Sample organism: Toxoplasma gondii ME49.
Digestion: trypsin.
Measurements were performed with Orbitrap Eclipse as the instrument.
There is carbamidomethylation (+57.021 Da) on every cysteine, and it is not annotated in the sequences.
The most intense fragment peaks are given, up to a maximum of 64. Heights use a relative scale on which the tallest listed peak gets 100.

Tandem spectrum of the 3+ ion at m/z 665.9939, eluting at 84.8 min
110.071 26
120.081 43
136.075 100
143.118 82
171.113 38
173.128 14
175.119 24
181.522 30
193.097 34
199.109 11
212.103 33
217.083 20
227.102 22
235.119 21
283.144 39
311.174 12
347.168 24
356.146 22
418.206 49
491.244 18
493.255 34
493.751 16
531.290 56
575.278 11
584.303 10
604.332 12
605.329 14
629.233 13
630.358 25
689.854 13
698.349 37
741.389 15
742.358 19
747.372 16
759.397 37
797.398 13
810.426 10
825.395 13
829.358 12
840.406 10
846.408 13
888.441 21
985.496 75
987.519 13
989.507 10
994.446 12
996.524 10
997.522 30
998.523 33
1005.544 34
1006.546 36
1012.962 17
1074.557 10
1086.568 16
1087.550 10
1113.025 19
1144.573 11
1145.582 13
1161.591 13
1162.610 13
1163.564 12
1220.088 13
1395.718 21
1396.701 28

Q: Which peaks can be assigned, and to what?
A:
- Y immonium, 136.075
- a2, 143.118
- b2, 171.113
- y1, 175.119
- internal TP, 199.109
- internal PE, 227.102
- y3, 347.168
- internal PEE, 356.146
- y4, 418.206
- y9²⁺, 493.255
- y5, 531.290
- b6, 584.303
- y6, 630.358
- y7-H2O, 741.389
- b7, 747.372
- y7, 759.397
- y15-NH3²⁺, 840.406
- y8, 888.441
- y9, 985.496
- b9-NH3, 994.446

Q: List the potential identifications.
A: AVEGLNYYTPEEVIAGDR [high, 99%]

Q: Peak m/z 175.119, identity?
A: The signal at m/z 175.119 is annotated y1: the last residue (R), charge 1+.

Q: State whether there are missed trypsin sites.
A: No.

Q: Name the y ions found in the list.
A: y1, y3, y4, y5, y6, y7, y8 and y9.